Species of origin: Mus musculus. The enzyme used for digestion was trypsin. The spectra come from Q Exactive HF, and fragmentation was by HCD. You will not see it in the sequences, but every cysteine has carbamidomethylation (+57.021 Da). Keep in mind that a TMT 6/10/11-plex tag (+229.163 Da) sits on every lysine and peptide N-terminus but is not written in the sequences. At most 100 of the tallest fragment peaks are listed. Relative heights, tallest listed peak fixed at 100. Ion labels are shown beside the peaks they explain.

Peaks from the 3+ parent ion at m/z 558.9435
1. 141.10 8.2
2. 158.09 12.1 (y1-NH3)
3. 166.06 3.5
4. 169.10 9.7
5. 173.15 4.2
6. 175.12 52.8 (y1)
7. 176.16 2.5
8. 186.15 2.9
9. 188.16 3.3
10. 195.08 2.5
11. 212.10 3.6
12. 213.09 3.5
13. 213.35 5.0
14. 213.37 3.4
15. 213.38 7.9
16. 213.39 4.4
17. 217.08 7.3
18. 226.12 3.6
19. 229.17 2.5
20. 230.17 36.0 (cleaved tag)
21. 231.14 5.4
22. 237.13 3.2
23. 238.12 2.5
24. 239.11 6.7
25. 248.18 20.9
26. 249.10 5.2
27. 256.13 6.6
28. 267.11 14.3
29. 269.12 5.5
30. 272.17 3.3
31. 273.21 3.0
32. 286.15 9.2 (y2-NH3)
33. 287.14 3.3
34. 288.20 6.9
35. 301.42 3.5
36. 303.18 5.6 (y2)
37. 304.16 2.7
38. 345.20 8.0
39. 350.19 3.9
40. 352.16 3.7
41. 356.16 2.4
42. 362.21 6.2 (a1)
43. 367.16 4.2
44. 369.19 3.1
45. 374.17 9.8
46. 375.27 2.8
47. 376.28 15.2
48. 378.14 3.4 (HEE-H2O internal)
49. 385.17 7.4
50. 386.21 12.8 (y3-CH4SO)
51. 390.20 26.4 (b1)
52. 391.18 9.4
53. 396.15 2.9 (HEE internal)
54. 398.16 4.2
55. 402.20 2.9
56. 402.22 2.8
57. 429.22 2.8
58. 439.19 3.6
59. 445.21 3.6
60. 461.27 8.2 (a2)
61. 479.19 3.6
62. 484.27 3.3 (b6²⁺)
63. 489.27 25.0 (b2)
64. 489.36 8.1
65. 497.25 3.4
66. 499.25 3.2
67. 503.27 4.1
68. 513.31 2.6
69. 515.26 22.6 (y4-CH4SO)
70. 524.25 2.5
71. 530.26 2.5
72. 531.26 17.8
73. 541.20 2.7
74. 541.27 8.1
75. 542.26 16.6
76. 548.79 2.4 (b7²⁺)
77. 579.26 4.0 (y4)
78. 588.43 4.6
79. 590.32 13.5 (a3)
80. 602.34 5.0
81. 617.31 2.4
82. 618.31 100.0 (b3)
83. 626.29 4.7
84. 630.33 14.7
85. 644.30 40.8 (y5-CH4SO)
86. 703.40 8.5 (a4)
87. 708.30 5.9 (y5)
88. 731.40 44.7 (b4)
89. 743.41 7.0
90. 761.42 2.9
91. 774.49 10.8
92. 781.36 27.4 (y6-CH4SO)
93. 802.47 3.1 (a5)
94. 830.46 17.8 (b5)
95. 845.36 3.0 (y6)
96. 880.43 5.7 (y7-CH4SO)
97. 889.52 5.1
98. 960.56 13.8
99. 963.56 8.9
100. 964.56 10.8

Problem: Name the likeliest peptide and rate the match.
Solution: CVELVHEEM(ox)QR [0.99]

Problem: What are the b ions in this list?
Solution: b1, b2, b3, b4, b5, b6 and b7.

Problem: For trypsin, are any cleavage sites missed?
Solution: None.

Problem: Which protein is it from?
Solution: Dynamin-1-like protein (Dnm1l, Q8K1M6), residues 431 to 441.